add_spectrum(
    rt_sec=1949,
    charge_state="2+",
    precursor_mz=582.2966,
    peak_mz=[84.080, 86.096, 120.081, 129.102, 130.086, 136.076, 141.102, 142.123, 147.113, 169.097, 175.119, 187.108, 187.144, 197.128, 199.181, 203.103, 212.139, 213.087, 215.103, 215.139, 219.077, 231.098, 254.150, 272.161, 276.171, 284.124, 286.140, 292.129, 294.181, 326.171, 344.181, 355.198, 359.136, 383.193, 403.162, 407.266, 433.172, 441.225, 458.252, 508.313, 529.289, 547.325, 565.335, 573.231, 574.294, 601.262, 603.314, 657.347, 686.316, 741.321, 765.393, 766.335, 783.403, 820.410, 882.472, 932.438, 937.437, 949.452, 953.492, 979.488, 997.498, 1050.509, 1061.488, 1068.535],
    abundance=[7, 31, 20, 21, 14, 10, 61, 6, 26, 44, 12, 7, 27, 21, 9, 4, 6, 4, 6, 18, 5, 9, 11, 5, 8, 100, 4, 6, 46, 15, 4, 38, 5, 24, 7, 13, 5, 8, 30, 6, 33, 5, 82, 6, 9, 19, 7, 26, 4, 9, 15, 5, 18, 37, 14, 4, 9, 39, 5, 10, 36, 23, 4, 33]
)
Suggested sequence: LTEYQAPWR (prob. 0.99)
PTMs: none | Calculated monoisotopic mass: 1162.5771 Da | Explained intensity: 29% | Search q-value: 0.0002 | Neutral mass: 1162.579 Da
Identified fragments: immonium L/I 86.096, immonium Y 136.076, y1 175.119, a2 187.144, b2-H2O 197.128, b2 215.139, b3-H2O 326.171, b3 344.181, y3-NH3 441.225, y3 458.252, y4 529.289, y5 657.347, y6 820.410, y7 949.452, y8 1050.509

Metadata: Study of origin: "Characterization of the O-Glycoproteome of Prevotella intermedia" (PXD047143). The sample originates from Prevotella intermedia ATCC 25611 = DSM 20706. The sample was digested using trypsin. What were the spectra measured on? Orbitrap Fusion Lumos.